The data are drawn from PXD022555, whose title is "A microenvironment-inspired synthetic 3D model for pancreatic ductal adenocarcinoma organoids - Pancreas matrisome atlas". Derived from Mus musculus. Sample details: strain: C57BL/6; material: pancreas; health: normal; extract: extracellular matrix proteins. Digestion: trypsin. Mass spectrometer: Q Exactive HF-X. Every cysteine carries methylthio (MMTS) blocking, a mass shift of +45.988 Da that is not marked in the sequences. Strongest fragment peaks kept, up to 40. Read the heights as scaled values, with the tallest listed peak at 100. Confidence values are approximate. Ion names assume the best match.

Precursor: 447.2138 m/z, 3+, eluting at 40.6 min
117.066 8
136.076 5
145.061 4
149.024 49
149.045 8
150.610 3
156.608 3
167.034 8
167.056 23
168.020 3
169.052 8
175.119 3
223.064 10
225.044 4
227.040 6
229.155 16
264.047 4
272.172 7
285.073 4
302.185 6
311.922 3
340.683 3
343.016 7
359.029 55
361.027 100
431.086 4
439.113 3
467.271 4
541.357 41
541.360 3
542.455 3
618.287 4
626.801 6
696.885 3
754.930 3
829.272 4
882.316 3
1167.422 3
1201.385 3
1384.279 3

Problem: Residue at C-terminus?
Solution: Arginine, i.e. R.

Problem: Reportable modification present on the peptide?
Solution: No modifications to list.

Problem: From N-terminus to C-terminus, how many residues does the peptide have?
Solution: Its length is 11 residues.

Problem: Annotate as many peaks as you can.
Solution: a2 = 117.066, imm(Y) = 136.076, b2 = 145.061, y1 = 175.119, y2 = 272.172, y4 = 541.357, y10-NH3++ = 618.287, y10++ = 626.801

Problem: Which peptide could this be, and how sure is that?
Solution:
#1 SGNCYLDIRPR - 98%

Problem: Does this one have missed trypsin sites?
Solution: None present.

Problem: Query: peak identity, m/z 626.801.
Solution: m/z 626.801: y10++, the last 10 residues (GNCYLDIRPR), charge 2+.